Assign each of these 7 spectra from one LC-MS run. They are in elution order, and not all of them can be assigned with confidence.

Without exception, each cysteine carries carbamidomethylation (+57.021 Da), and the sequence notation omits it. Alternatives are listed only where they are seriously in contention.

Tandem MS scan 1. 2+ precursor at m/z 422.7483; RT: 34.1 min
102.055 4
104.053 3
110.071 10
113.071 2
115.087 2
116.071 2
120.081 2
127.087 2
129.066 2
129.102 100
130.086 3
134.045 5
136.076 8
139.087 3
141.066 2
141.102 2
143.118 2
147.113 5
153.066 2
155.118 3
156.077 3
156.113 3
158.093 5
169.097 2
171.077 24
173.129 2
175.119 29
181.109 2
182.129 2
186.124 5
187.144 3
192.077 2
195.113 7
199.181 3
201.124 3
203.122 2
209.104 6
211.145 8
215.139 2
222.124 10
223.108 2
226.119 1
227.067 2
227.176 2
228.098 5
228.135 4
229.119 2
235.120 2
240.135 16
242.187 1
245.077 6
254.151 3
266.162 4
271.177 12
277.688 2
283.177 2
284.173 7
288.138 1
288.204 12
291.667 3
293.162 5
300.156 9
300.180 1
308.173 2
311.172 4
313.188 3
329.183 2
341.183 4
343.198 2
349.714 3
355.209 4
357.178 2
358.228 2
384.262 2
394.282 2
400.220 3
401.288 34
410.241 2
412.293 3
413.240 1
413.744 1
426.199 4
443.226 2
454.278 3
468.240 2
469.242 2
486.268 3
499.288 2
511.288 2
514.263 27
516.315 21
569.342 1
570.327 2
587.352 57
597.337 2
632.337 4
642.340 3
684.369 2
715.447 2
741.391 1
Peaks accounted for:
mz,ion
175.119,y1+
288.204,y2+
401.288,y3+
516.315,y4+
587.352,y5+
715.447,y6+
358.228,y6++
329.183,b3+
158.093,y1-NH3+
271.177,y2-NH3+
384.262,y3-NH3+
499.288,y4-NH3+
569.342,y5-H2O+
570.327,y5-NH3+
349.714,y6-NH3++
240.135,b2-H2O+
311.172,b3-H2O+
426.199,b4-H2O+
102.055,a1+
413.744,p-H2O++
300.156,int(ADI)
413.240,int(ADIL)
Top hit: EKADILR
Est. probability: 0.99
Competing matches: none found

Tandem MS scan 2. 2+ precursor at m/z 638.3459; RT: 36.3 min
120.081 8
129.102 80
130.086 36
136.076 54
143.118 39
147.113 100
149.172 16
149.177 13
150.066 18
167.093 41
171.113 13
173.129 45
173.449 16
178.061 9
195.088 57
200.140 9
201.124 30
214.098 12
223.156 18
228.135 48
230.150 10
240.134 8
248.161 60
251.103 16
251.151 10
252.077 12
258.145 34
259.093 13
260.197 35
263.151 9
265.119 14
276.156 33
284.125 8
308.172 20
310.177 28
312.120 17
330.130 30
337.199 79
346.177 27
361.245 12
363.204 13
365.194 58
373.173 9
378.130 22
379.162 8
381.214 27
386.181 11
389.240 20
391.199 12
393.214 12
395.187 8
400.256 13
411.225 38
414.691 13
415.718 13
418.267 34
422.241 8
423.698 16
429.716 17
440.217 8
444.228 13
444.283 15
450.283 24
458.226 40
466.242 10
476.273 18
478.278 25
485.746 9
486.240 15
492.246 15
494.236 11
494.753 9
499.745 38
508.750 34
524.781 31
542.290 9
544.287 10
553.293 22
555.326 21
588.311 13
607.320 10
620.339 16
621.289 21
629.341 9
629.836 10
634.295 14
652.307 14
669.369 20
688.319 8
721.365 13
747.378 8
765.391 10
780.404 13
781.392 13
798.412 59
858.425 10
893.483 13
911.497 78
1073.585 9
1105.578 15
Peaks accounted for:
mz,ion
147.113,y1+
260.197,y2+
361.245,y3+
418.267,y4+
555.326,y5+
669.369,y6+
798.412,y7+
911.497,y8+
524.781,y9++
1105.578,y10+
553.293,y10++
171.113,b2+
228.135,b3+
365.194,b4+
478.278,b5+
607.320,b6+
721.365,b7+
858.425,b8+
429.716,b8++
458.226,b9++
508.750,b10++
129.102,y1-H2O+
130.086,y1-NH3+
400.256,y4-H2O+
780.404,y7-H2O+
781.392,y7-NH3+
391.199,y7-NH3++
893.483,y8-H2O+
544.287,y10-H2O++
499.745,b10-H2O++
143.118,a2+
200.140,a3+
337.199,a4+
450.283,a5+
629.341,p-H2O++
629.836,p-NH3++
167.093,int(GH-CO)
195.088,int(GH)
223.156,int(HI-CO)
251.151,int(HI)
308.172,int(LGH)
494.236,int(HIEN)
Top hit: GLGHIENHGTIK
Est. probability: 0.99
Competing matches: none found

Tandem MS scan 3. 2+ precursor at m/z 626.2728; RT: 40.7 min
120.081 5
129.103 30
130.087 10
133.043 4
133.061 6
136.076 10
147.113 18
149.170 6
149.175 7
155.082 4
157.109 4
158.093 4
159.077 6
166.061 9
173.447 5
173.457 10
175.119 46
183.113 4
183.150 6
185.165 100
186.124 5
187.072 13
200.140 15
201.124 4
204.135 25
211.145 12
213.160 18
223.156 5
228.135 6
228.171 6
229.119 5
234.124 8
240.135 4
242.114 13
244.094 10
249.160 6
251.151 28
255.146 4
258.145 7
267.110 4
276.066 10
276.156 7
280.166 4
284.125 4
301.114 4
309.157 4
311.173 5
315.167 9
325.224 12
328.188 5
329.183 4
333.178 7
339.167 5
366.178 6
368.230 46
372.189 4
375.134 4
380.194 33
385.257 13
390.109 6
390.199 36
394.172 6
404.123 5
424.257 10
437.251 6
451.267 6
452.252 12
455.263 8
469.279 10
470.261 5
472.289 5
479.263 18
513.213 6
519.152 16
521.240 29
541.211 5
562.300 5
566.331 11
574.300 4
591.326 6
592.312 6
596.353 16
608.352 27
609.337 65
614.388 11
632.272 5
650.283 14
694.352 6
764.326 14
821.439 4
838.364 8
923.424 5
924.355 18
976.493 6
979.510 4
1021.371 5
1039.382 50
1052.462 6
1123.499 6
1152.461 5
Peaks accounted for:
mz,ion
147.113,y1+
204.135,y2+
333.178,y3+
390.199,y4+
521.240,y5+
650.283,y6+
764.326,y7+
924.355,y8+
1039.382,y9+
1152.461,y10+
213.160,b2+
328.188,b3+
129.103,y1-H2O+
130.087,y1-NH3+
186.124,y2-H2O+
315.167,y3-H2O+
372.189,y4-H2O+
632.272,y6-H2O+
1021.371,y9-H2O+
185.165,a2+
244.094,int(GEG)
375.134,int(NEM)
390.109,int(DCN)
404.123,int(CNE)
519.152,int(DCNE)
133.043,imm. C(cam)
Top hit: VIDCNEMGEGK
Est. probability: 0.99
Competing matches: none found

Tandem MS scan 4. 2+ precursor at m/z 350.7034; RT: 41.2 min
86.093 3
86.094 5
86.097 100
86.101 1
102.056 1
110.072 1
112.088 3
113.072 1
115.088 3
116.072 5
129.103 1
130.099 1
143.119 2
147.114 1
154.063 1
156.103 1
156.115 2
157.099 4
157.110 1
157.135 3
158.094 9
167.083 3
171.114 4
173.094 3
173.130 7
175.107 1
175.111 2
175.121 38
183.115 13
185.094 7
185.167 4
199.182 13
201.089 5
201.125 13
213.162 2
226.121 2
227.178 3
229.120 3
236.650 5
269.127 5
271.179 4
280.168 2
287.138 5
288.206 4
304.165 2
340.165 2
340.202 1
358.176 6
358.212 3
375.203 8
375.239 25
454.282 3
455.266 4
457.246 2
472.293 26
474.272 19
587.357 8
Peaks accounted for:
mz,ion
147.114,y1+
358.212,y3+
157.099,b2+
457.246,b5+
226.121,b3-H2O+
129.103,a2+
Top hit: GVSVNPK
Est. probability: 0.85
Competing matches: none found

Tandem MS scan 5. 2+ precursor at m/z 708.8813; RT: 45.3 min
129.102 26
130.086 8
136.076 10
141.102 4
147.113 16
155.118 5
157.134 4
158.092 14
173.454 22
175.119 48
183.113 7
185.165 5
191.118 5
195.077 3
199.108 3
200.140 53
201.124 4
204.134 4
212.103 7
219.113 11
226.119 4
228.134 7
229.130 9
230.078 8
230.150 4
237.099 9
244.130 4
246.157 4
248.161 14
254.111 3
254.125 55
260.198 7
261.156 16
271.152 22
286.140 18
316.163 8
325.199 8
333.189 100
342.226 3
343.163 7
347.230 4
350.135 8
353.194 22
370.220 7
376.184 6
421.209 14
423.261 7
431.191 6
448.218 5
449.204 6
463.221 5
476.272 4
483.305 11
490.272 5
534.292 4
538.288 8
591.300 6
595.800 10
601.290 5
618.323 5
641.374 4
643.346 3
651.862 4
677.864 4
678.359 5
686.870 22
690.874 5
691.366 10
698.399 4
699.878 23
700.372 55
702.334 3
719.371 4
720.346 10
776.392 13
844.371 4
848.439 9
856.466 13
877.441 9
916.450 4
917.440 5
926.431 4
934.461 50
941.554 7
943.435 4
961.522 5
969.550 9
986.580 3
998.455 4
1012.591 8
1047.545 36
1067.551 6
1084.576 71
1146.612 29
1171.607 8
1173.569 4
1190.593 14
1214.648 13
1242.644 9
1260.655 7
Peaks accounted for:
mz,ion
175.119,y1+
246.157,y2+
333.189,y3+
448.218,y4+
618.323,y6+
719.371,y7+
776.392,y8+
877.441,y9+
934.461,y10+
1047.545,y11+
1146.612,y12+
651.862,y13++
271.152,b2+
370.220,b3+
483.305,b4+
641.374,b6+
698.399,b7+
856.466,b9+
969.550,b10+
1084.576,b11+
1171.607,b12+
1242.644,b13+
158.092,y1-NH3+
229.130,y2-NH3+
316.163,y3-NH3+
431.191,y4-NH3+
601.290,y6-NH3+
916.450,y10-H2O+
917.440,y10-NH3+
643.346,y13-NH3++
254.125,b2-NH3+
353.194,b3-NH3+
476.272,b10-H2O++
1067.551,b11-NH3+
342.226,a3+
941.554,a10+
1214.648,a13+
699.878,p-H2O++
700.372,p-NH3++
286.140,int(GLD)
Top hit: NRVIGTGTGLDSAR
Est. probability: 0.99
Competing matches: none found

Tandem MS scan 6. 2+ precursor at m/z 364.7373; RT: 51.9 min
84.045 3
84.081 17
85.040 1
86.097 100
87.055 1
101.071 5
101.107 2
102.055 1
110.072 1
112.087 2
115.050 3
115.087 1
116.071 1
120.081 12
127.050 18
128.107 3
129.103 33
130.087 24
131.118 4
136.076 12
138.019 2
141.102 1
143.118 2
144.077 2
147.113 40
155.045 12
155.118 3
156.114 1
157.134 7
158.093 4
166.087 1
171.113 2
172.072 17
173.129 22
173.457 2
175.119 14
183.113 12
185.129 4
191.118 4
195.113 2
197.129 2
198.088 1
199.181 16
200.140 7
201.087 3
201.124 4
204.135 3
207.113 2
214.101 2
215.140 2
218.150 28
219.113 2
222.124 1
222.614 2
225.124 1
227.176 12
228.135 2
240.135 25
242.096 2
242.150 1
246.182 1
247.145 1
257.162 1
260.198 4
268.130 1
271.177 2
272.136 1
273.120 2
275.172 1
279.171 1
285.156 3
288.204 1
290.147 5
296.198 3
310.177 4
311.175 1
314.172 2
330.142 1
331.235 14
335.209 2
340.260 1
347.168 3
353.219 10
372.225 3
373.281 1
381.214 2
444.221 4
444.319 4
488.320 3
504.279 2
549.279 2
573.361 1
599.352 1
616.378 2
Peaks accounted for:
mz,ion
147.113,y1+
218.150,y2+
331.235,y3+
444.319,y4+
172.072,b2+
285.156,b3+
129.103,y1-H2O+
130.087,y1-NH3+
200.140,y2-H2O+
201.124,y2-NH3+
155.045,b2-NH3+
268.130,b3-NH3+
381.214,b4-NH3+
144.077,a2+
257.162,a3+
157.134,int(LA-CO)
185.129,int(LA)
199.181,int(LI-CO)
227.176,int(LI)
228.135,int(NL)
340.260,int(LIL)
84.081,imm. K-NH3
86.097,imm. L/I
87.055,imm. N
101.107,imm. K
Top hit: GNLILAK
Est. probability: 0.95
Competing matches: none found

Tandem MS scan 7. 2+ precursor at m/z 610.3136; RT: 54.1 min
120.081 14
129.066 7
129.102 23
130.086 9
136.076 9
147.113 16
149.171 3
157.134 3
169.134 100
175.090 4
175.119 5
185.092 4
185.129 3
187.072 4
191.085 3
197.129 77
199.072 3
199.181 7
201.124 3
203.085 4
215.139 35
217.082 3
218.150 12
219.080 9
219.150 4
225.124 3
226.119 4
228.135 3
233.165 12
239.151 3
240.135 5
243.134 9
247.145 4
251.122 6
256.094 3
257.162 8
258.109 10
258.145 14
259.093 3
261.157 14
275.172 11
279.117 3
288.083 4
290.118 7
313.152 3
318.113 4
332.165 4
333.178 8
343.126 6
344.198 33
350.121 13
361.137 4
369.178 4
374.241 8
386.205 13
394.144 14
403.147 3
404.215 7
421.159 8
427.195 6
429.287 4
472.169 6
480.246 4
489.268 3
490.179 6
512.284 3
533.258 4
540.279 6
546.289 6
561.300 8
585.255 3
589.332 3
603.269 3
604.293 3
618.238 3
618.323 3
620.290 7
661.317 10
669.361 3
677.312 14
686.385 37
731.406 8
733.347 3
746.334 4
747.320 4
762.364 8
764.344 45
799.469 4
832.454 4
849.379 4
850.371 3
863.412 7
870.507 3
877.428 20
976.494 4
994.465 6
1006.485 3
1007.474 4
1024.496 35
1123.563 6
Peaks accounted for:
mz,ion
147.113,y1+
374.241,y3+
589.332,y5+
686.385,y6+
799.469,y7+
870.507,y8+
219.080,b2+
350.121,b3+
421.159,b4+
129.102,y1-H2O+
130.086,y1-NH3+
669.361,y6-NH3+
403.147,b4-H2O+
191.085,a2+
Top hit: M(ox)AMAIPSQNLK
Est. probability: 0.50
Competing matches: MAM(ox)AIPSQNLK, 0.40

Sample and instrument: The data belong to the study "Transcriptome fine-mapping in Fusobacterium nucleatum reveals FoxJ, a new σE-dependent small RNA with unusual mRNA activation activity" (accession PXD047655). Organism of origin: Fusobacterium nucleatum subsp. nucleatum ATCC 23726. The study maps transcript 5' and 3' ends in Fusobacterium nucleatum and characterises FoxJ, a sigma E-dependent small RNA. Proteomics compared cells overexpressing FoxJ from a plasmid with empty-plasmid controls, by analysis of an excised SDS gel band and by label-free total proteome analysis. Experimental condition: strain: ATCC 23726; material: cells; genome: NZ_CP028109.1. Digestion: trypsin. Fragmentation by HCD; spectra measured on Orbitrap Fusion.